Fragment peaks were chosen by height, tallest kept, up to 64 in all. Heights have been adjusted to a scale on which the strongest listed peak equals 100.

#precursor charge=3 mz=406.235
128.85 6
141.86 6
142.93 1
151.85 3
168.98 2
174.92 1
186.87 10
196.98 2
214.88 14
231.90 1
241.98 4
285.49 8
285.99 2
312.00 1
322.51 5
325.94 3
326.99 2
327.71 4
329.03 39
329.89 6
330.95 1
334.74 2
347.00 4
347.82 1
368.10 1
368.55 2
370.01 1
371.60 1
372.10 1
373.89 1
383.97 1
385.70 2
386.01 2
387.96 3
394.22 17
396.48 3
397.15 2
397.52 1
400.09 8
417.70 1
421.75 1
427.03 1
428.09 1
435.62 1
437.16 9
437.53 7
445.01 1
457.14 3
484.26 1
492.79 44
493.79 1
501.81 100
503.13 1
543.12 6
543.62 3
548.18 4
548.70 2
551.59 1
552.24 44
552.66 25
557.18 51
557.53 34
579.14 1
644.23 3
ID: LTETKPTVATR [99%]
Calculated monoisotopic mass: 1215.6823 Da | Matched intensity: 45% | Backbone bonds with an ion: 5 of 10 | Residues whose order the peaks leave open: T4-K5, P6-V8, A9-R11
Identified fragments: 501.81 [y9²⁺] | 552.24 [y10²⁺] | 492.79 [y9-H2O²⁺] | 214.88 [b2] | 186.87 [a2] | 437.16 [y8²⁺] | 322.51 [y6²⁺] | 347.00 [y3] | 644.23 [y6] | 196.98 [b2-H2O]

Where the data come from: Sample origin: Rhizobium cf. leguminosarum. Recorded for this sample: material: whole cell lysate; treatment: sulfoquinovose. Cleavage enzyme: trypsin. Run on LTQ Orbitrap Elite, fragmented with CID. MS2 resolution: low (0.5 m/z tolerance).